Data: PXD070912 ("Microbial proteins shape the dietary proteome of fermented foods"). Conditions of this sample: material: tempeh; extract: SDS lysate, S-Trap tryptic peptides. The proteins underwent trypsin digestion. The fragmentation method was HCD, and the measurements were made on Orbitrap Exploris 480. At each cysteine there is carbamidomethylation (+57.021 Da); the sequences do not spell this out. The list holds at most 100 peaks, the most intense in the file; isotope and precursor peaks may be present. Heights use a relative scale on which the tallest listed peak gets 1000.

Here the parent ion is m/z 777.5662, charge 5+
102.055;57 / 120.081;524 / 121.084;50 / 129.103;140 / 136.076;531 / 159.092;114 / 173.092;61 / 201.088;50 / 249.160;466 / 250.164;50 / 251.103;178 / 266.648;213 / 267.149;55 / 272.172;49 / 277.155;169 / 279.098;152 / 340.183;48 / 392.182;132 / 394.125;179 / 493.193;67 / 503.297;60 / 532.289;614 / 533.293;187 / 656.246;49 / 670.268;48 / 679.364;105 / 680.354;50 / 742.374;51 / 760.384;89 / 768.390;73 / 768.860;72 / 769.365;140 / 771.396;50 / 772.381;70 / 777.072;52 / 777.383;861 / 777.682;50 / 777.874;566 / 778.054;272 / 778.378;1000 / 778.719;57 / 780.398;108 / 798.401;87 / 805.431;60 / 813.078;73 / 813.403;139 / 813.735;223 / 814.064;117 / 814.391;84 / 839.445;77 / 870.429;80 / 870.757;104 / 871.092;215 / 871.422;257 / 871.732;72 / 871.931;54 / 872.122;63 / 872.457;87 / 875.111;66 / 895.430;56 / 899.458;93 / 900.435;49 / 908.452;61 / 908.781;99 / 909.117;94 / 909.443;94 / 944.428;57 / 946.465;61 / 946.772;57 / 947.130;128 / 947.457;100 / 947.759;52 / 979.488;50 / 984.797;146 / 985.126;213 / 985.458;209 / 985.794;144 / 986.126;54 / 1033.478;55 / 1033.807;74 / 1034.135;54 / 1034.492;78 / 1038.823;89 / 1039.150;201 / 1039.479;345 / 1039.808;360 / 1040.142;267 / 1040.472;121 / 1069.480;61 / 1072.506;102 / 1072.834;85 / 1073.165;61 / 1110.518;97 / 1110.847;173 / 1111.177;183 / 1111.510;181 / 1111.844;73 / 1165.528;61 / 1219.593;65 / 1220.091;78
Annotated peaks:
y2 +PR: 272.172
y4 +PY: 532.289
y4++: 266.648
y5 +F: 679.364
y5++: 340.183
y6 +T: 780.398
y7 +D: 895.430
y16++: 899.458
y22++: 1219.593
y22+++: 813.403
y25+++ +LGD: 908.452
y26+++ +D: 946.772
y27+++ +N: 984.797
y28+++ +Y: 1039.150
y30+++ +DV: 1110.518
b2 +IY: 277.155
b3 +D: 392.182
b5 +YD: 670.268
a2: 249.160
int(YD-CO): 251.103
int(YD): 279.098
int(DYD): 394.125
int(DYDV): 493.193
immonium E: 102.055
immonium F: 120.081
immonium Y: 136.076
immonium F M+1: 121.084
a2 M+1: 250.164
y4++ M+1: 267.149
y4 M+1: 533.293
y22+++ M+1: 813.735
y22+++ M+2: 814.064
y22+++ M+3: 814.391
y25+++ M+1: 908.781
y25+++ M+2: 909.117
y25+++ M+3: 909.443
y27+++ M+1: 985.126
y27+++ M+2: 985.458
y27+++ M+3: 985.794
y28+++ M+1: 1039.479
y28+++ M+2: 1039.808
y28+++ M+3: 1040.142
y30+++ M+1: 1110.847
y30+++ M+2: 1111.177
y30+++ M+3: 1111.510
y22++ M+1: 1220.091
Best candidate: IYDYDVYNDLGDPDKGENHARPVLGGN(deam)DTFPYPR
Probability correct: 35%